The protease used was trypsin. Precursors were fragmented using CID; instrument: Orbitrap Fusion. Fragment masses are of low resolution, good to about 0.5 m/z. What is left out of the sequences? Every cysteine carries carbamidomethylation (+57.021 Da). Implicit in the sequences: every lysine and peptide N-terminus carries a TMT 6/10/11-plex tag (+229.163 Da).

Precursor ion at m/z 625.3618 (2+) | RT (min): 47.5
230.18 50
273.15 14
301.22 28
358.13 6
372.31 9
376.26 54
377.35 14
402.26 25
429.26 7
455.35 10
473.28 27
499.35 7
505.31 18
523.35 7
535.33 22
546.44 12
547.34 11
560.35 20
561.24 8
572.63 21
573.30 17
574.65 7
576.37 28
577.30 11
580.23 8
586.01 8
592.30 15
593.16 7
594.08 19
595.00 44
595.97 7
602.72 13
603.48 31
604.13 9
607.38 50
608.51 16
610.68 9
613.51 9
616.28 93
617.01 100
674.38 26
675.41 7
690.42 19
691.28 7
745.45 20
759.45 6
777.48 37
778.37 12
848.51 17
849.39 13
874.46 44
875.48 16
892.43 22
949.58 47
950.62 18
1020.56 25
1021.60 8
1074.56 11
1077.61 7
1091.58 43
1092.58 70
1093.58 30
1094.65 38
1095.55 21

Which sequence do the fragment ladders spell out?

Precursor at m/z 625.3618 and 2+, hence neutral mass 1248.709 Da.

In the y series, reading runs from the C-terminus and begins at water plus a proton (19.018):
y1 376.26: +357.24 = K(+229.16)
y2 505.31: +129.05 = E
y3 576.37: +71.06 = A
y4 690.42: +114.05 = N
y5 777.48: +87.06 = S
y6 848.51: +71.03 = A
y7 949.58: +101.07 = T
From: last y ion; to: whole peptide (MH+); difference: 300.14 = A with the terminal +229.16

From the N-terminus, the b series, with one proton (1.007) as its origin:
b1 301.22: +300.21 = A with the terminal +229.16
b2 402.26: +101.04 = T
b3 473.28: +71.02 = A
b4 560.35: +87.07 = S
b5 674.38: +114.03 = N
b6 745.45: +71.07 = A
b7 874.46: +129.01 = E
From the last b ion to the whole peptide (MH+ - H2O): 357.25 = K(+229.16)

The matching peptide is ATASNAEK; 1248.708 Da is its calculated mass.

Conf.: 99%
Matched peaks:
| m/z | ion |
|---|---|
| 273.15 | a1 |
| 301.22 | b1 |
| 376.26 | y1 |
| 377.35 | y1 isotope |
| 402.26 | b2 |
| 455.35 | b3-H2O |
| 473.28 | b3 |
| 505.31 | y2 |
| 560.35 | b4 |
| 561.24 | b4 isotope |
| 576.37 | y3 |
| 577.30 | y3 isotope |
| 616.28 | parent-H2O^2+ |
| 674.38 | b5 |
| 675.41 | b5 isotope |
| 690.42 | y4 |
| 691.28 | y4 isotope |
| 745.45 | b6 |
| 759.45 | y5-H2O |
| 777.48 | y5 |
| 778.37 | y5 isotope |
| 848.51 | y6 |
| 874.46 | b7 |
| 875.48 | b7 isotope |
| 949.58 | y7 |
| 950.62 | y7 isotope |